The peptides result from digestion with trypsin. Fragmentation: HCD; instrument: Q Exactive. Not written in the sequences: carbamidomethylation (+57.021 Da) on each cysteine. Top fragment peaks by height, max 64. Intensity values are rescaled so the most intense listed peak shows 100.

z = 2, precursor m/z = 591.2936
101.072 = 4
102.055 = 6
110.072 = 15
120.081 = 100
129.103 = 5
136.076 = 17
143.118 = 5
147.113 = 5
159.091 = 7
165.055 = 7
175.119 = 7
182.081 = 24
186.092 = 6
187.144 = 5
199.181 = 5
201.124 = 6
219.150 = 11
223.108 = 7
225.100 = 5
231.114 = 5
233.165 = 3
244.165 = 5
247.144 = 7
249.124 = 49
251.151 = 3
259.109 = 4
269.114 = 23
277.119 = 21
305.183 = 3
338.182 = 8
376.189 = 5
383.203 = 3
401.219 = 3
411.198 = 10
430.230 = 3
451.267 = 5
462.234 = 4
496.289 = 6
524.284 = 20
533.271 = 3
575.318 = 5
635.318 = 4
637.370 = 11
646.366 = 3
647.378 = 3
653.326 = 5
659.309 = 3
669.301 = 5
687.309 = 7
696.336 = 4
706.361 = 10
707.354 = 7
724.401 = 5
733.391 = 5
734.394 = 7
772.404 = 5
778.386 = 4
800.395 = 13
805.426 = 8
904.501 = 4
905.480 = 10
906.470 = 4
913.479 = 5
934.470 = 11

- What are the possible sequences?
  FESVSHLISY (secure, 98%)

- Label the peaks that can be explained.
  [(102.055, "immonium E"), (110.072, "immonium H"), (120.081, "immonium F"), (136.076, "immonium Y"), (182.081, "y1"), (201.124, "internal IS"), (225.100, "internal SH"), (249.124, "a2"), (251.151, "internal HL"), (259.109, "b2-H2O"), (269.114, "y2"), (277.119, "b2"), (338.182, "internal SHL"), (411.198, "internal SVSH"), (451.267, "internal SHLI"), (669.301, "b6-H2O"), (687.309, "b6"), (772.404, "a7"), (800.395, "b7"), (905.480, "y8"), (913.479, "b8")]

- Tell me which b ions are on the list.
  b2, b6, b7 and b8.